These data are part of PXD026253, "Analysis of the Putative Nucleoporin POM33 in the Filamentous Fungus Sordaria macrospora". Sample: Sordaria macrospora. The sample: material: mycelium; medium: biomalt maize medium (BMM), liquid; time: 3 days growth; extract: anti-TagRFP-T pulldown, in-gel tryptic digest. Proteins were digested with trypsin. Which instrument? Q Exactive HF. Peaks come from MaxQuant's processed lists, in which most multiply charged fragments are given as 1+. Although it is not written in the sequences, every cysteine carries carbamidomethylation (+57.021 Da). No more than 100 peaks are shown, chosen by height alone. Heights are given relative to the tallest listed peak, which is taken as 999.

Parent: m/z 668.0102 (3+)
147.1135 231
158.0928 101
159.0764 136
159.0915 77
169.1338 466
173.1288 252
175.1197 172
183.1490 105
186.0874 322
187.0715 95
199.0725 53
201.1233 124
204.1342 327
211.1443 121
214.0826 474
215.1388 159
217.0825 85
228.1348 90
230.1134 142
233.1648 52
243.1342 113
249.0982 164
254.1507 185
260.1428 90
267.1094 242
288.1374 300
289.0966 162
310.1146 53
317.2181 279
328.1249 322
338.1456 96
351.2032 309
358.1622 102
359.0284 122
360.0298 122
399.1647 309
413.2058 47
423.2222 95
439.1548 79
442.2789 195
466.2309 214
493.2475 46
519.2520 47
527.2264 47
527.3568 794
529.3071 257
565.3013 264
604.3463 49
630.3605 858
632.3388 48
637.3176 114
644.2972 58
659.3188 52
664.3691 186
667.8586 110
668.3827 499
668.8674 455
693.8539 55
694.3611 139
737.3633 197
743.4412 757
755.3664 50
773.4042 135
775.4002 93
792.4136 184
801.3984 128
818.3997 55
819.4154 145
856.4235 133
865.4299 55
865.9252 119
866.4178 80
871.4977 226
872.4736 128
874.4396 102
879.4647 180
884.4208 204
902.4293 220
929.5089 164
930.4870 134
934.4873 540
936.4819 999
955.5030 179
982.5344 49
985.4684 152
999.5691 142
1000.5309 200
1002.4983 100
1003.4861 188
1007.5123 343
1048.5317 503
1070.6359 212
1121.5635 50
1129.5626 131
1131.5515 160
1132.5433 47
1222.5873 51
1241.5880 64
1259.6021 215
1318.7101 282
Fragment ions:
175.1197  y1
442.2789  y4
529.3071  y5
630.3605  y6
743.4412  y7
871.4977  y8
999.5691  y9
217.0825  b2
755.3664  b7
902.4293  b8
1003.4861  b9
1131.5515  b10
1259.6021  b11
737.3633  b13^2
158.0928  y1-17
982.5344  y9-17
199.0725  b2-18
527.2264  b5-18
884.4208  b8-18
985.4684  b9-18
493.2475  b9-18^2
1241.5880  b11-18
874.4396  a8
Peptide matches:
1) ESGDRPLFTQQLTSPVAR, probability 90%
Share of listed intensity explained: 23% | Backbone bonds with an ion: 10 of 17 | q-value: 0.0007 | Protein match: non-specific serine/threonine protein kinase (SMACR_03644, A0A8S9A1X0) | Residues: 385-402 | Organism: Sordaria macrospora | Measured neutral mass: 2001.009 Da | Order taken from the database: E1-S2, G3-L7, P15-A17